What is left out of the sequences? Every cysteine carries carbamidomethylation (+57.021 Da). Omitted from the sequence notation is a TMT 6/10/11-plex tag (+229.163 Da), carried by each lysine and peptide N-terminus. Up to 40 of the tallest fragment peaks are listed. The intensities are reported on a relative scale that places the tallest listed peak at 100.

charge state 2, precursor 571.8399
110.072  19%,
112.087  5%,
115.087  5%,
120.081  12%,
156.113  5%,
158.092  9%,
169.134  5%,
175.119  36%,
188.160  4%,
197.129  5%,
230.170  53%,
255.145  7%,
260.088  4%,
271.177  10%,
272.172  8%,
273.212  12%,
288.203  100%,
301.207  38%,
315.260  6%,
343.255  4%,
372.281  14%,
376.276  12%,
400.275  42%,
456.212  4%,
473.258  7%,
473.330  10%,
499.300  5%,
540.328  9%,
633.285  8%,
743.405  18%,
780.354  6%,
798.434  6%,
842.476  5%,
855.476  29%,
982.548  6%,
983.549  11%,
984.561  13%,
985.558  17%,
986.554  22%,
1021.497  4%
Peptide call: AVPVSGDLR, 95%
Mods: only the fixed ones | Intensity explained: 65% | Backbone bonds with an ion: 4 of 8 | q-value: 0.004 | From protein: Tenascin-X (TNXB, P22105) | Location: 3305-3313 | Taxon: Homo sapiens | Neutral mass: 1141.665 Da | Specificity: one end was not made by the enzyme | Order not fixed by the main ion series: P3-D7
Peak labels: 175.119 -> y1 | 288.203 -> y2 | 743.405 -> y7 | 842.476 -> y8 | 301.207 -> b1 | 400.275 -> b2 | 855.476 -> b7 | 158.092 -> y1-NH3 | 271.177 -> y2-NH3 | 273.212 -> a1 | 372.281 -> a2 | 169.134 -> int VP-CO | 197.129 -> int VP | 260.088 -> int SGD | 456.212 -> int PVSGD | 112.087 -> R-NH3 immonium | 230.170 -> cleaved tag

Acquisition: Taxon: Homo sapiens. The sample: run type: fraction series; material: synovial tissue; mixed groups: rheumatoid arthritis pools and osteoarthritis pools; extract: high pH reversed-phase peptide fraction. Proteins were digested with trypsin. Spectra were recorded on Q Exactive using HCD fragmentation.